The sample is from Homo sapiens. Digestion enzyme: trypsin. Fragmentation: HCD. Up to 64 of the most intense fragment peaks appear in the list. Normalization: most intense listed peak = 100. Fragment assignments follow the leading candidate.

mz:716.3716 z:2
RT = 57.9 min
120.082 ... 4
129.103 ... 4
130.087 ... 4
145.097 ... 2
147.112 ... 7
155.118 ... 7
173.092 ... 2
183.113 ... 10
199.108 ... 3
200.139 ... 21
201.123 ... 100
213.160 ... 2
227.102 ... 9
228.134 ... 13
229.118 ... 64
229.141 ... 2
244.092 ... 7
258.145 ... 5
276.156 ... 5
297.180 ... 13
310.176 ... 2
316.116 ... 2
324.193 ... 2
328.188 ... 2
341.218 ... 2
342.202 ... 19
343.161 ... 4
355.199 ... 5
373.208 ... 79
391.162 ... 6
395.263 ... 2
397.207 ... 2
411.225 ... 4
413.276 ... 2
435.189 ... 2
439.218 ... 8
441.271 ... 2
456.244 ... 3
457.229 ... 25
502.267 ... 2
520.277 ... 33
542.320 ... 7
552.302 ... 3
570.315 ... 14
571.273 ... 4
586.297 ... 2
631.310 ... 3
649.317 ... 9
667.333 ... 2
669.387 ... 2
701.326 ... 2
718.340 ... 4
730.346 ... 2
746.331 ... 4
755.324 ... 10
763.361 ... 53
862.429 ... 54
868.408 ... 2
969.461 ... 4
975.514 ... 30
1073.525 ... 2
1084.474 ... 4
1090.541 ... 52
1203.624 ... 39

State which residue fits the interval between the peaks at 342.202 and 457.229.
The observed gap, 115.027, agrees with the residue mass of aspartate (D), 115.027.

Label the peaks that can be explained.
{"imm F": 120.082, "y1-18": 129.103, "y1-17": 130.087, "y1": 147.112, "int PE-28": 199.108, "a2": 201.123, "int LV": 213.160, "int PE": 227.102, "b2": 229.118, "int NE": 244.092, "y2-18": 258.145, "y2": 276.156, "b3-18": 324.193, "int DLV": 328.188, "b3": 342.202, "int VNE": 343.161, "y3-18": 355.199, "y3": 373.208, "int NEF": 391.162, "b4-18": 439.218, "int LDLV": 441.271, "int LVNE": 456.244, "b4": 457.229, "y4-18": 502.267, "y4": 520.277, "a5": 542.320, "b5-18": 552.302, "b5": 570.315, "y5-18": 631.310, "y5": 649.317, "b6": 669.387, "y6-17": 746.331, "y6": 763.361, "y7": 862.429, "y8": 975.514, "y9": 1090.541, "y10": 1203.624}

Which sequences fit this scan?
N(deam)ILDLVNEFPEK
ID confidence: 99%

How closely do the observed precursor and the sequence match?
Referenced to the computed m/z of 716.3719, the error is -0.5 ppm.

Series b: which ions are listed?
b2, b3, b4, b5 and b6.